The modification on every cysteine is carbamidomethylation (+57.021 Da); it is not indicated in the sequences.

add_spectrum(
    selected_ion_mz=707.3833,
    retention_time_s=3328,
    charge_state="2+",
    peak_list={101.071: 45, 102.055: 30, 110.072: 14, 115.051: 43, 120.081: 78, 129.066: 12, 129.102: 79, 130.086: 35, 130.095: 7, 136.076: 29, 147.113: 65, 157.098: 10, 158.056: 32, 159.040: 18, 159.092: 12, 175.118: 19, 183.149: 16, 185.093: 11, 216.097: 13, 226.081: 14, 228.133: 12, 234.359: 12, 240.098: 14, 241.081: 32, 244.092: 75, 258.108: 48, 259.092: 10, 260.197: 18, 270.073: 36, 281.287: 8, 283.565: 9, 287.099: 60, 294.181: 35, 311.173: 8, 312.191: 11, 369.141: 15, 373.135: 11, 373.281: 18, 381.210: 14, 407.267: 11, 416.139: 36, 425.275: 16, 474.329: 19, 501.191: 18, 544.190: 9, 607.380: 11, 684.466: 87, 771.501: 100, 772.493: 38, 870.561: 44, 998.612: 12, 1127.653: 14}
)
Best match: [Carbamyl]-N[Deamidated]QEQVSPLTLLK
ID confidence: weak
Other contenders: [Carbamyl]-NQ[Deamidated]EQVSPLTLLK - weak
The fragments leave the site open.
Source protein: Alpha-2-antiplasmin (SERPINF2, P08697); Residues: 40-51; Organism: Homo sapiens; Observed mass: 1412.752 Da
Annotated peaks (best match): y(7) at 771.501; y(6) at 684.466; y(1)-H2O at 129.102; y(1) at 147.113; b(2) at 287.099; imm. Q at 101.071; y(8) at 870.561; b(2)-NH3 at 270.073; b(3) at 416.139; int PLT-H2O at 294.181; y(1)-NH3 at 130.086; imm. E at 102.055; y(4) at 474.329; b(1) at 159.040; y(2) at 260.197; y(3) at 373.281; int PLTL at 425.275; int PLT at 312.191

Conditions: The sample was sourced from Homo sapiens. Recorded for this sample: material: lung tissue; clinical group: lung squamous cell carcinoma tumor; method: label-free LC-MS/MS, Q Exactive, basic reversed-phase fractionation; fraction: bRPLC fraction 07. Fragmentation | HCD.